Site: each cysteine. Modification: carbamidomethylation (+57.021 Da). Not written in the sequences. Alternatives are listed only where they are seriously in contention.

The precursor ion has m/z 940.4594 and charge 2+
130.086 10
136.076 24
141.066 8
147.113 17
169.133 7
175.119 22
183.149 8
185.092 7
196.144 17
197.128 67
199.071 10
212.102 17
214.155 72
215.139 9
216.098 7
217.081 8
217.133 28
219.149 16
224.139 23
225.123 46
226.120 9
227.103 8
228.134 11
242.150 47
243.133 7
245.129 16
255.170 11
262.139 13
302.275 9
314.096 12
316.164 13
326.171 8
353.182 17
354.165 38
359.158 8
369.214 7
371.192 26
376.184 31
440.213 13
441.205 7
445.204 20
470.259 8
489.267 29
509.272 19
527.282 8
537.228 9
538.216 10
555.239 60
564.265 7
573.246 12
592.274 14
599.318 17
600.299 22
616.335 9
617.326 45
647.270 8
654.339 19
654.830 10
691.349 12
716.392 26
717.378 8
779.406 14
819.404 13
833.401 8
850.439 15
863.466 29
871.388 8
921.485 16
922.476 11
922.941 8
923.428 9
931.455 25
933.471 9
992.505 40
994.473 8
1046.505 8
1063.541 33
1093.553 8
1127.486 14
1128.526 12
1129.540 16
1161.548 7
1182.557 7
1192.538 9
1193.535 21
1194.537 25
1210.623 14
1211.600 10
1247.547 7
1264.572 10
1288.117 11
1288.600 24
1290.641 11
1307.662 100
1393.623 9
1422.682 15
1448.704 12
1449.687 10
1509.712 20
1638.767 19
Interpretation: QLESDPFAEFVQLNDK
Probability: 99%
Elemental formula: C84H126N20O29; Calculated monoisotopic mass: 1878.9000 Da; Precursor mass error: +2.3 ppm; Backbone bonds with an ion: 14 of 15; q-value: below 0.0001
Ions assigned: {"147.113": "y1+", "262.139": "y2+", "376.184": "y3+", "489.267": "y4+", "617.326": "y5+", "716.392": "y6+", "863.466": "y7+", "992.505": "y8+", "1063.541": "y9+", "1210.623": "y10+", "1307.662": "y11+", "654.339": "y11++", "1422.682": "y12+", "1509.712": "y13+", "1638.767": "y14+", "242.150": "b2+", "371.192": "b3+", "573.246": "b5+", "130.086": "y1-NH3+", "359.158": "y3-NH3+", "599.318": "y5-H2O+", "600.299": "y5-NH3+", "1046.505": "y9-NH3+", "1290.641": "y11-NH3+", "224.139": "b2-H2O+", "225.123": "b2-NH3+", "353.182": "b3-H2O+", "354.165": "b3-NH3+", "440.213": "b4-H2O+", "555.239": "b5-H2O+", "871.388": "b8-NH3+", "214.155": "a2+", "931.455": "precursor-H2O++", "199.071": "internal-ES-H2O", "215.139": "internal-LE-CO", "217.081": "internal-ES", "217.133": "internal-PF-CO", "228.134": "internal-VQ", "243.133": "internal-LE", "245.129": "internal-PF", "316.164": "internal-PFA", "592.274": "internal-PFAEF", "691.349": "internal-PFAEFV"}
Looks chimeric with: VFPNMDVMRPADPEETAAAYAAALDR [z=3] - y1+ 175.119, y7+ 779.406, y8+ 850.439, y9+ 921.485, y14+ 1448.704

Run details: Proteolysis was carried out with trypsin. Which instrument and fragmentation? Q Exactive HF-X and HCD.